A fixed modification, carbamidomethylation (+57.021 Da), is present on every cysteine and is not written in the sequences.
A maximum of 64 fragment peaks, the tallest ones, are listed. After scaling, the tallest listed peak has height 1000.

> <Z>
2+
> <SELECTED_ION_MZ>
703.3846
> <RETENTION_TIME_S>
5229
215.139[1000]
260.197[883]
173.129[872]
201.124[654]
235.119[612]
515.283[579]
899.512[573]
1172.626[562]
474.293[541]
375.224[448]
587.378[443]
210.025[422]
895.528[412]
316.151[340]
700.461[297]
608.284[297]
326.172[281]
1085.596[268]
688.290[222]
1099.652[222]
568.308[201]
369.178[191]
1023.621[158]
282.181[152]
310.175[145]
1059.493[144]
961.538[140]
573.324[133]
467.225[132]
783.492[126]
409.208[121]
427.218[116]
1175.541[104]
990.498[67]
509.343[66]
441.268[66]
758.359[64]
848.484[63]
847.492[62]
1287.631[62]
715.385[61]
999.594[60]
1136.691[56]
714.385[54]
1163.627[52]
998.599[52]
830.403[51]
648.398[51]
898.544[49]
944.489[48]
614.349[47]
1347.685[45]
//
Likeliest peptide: ELTTNM(+15.99)IIVDLK
Reliability: 0.50
Other contenders: ELTTNM(+15.99)ILVDLK (0.50)
These differ only by I and L, which have the same mass.
Fragment matches for the leading candidate:
y2 260.197
y3 375.224
y4 474.293
y5 587.378
y6 700.461
y7 847.492
y8 961.538
y10 1163.627
y7-CH4SO 783.492
b3-H2O 326.172
b4-H2O 427.218
a2 215.139
int(IIVD) 441.268

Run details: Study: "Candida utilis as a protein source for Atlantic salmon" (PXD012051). Sampled organism(s): Salmo salar. Conditions of this sample: material: blood plasma. The enzyme used for digestion was trypsin. Measured on Q Exactive.